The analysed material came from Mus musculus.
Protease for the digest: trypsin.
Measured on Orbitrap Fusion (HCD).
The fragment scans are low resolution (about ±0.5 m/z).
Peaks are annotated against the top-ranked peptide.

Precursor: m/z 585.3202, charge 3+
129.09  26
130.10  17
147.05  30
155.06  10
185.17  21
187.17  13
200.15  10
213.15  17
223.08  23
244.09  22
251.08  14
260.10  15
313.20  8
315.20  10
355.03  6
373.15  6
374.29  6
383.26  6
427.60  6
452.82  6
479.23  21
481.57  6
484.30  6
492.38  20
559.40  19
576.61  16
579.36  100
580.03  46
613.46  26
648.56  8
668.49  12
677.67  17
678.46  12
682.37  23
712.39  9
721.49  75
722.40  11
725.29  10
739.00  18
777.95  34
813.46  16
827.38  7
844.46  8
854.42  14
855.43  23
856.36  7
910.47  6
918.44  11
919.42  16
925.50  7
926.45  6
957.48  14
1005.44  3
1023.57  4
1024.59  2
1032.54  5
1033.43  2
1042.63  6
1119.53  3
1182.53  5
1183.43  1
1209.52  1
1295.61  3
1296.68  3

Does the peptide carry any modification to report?
No, none to report.

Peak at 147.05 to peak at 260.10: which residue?
The spacing of 113.05 matches leucine or isoleucine (L/I), whose residue mass is 113.08.

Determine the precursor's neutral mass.
M = (m/z − 1.00728) × 3 = 1752.939 Da.

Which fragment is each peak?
[(147.05, "y1"), (260.10, "y2"), (373.15, "y3"), (187.17, "y3 2+"), (492.38, "y8 2+"), (613.46, "y10 2+"), (677.67, "y11 2+"), (721.49, "y12 2+"), (481.57, "y12 3+"), (777.95, "y13 2+"), (813.46, "y14 2+"), (200.15, "b2"), (313.20, "b3"), (129.09, "y1-H2O"), (484.30, "y4-H2O"), (712.39, "y12-H2O 2+"), (383.26, "b4-NH3"), (854.42, "b8-H2O"), (682.37, "b12-H2O 2+"), (739.00, "b13-H2O 2+"), (579.36, "precursor-H2O 3+")]

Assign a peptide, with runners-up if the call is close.
QALSEIETRHSEIIK
Match confidence: 99%
Close rivals: none close

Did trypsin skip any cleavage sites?
The enzyme failed to cut after R9, giving a count of 1.